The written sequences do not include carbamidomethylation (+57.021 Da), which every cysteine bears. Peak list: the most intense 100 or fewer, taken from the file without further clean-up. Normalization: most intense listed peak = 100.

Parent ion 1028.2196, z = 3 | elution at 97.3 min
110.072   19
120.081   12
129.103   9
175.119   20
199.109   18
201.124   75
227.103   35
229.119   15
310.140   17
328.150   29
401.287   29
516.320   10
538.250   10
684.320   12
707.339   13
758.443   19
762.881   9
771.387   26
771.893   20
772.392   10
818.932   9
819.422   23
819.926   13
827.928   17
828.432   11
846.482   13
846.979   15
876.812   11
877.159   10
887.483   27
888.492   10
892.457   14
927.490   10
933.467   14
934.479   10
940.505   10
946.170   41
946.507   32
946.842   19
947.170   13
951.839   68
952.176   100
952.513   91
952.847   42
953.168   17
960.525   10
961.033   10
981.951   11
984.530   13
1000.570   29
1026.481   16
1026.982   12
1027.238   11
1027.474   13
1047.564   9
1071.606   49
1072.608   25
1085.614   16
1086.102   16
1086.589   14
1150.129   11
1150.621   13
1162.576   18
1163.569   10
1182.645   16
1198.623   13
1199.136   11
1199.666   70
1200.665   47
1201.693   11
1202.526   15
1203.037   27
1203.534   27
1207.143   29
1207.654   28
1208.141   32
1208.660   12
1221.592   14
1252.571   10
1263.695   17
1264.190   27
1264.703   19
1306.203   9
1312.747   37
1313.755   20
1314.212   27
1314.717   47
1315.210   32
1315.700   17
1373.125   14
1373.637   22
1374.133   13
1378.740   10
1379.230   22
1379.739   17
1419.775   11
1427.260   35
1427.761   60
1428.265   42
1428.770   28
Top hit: DLPETLNELHLDHNKIQAIELEDLLR as its M+1 isotope (0.90)
Modifications: none
Bond coverage: 18 of 25
Peak annotations: y1 175.12, y3 401.29, y4 516.32, y6 758.44, y7 887.48, y8 1000.57, y9 1071.61, y10 1199.67, y11 1312.75, y14(2+) 846.48, y16(2+) 960.53, y18(2+) 1085.61, y19(2+) 1150.13, y20(2+) 1207.14, y21(2+) 1263.70, y22(2+) 1314.21, y23(2+) 1378.74, y24(2+) 1427.26, y24(3+) 951.84, b2 229.12, b10 1162.58, y10-NH3 1182.65, y20-NH3(2+) 1198.62, b5-H2O 538.25, b16-NH3(2+) 933.47, a2 201.12, int PE-CO 199.11, int PE 227.10, int PET-H2O 310.14, int PET 328.15, int PETLNE 684.32, imm. H 110.07, y14(2+)+i 846.98, y7+i 888.49, y24(3+)+i 952.18, y24(3+)+2i 952.51, y24(3+)+3i 952.85, y16(2+)+i 961.03, y9+i 1072.61, y19(2+)+i 1150.62, y10+i 1200.67, y20(2+)+i 1207.65, y21(2+)+i 1264.19, y21(2+)+2i 1264.70, y11+i 1313.76, y22(2+)+i 1314.72, y22(2+)+2i 1315.21, y23(2+)+i 1379.23, y23(2+)+2i 1379.74, y24(2+)+i 1427.76, y24(2+)+2i 1428.27, y24(2+)+3i 1428.77

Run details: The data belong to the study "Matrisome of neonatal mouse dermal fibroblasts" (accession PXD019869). organism=Mus musculus. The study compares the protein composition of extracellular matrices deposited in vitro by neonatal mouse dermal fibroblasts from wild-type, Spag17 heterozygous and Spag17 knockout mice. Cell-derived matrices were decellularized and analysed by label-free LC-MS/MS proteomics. Enzyme: trypsin. Which instrument? LTQ Orbitrap Velos.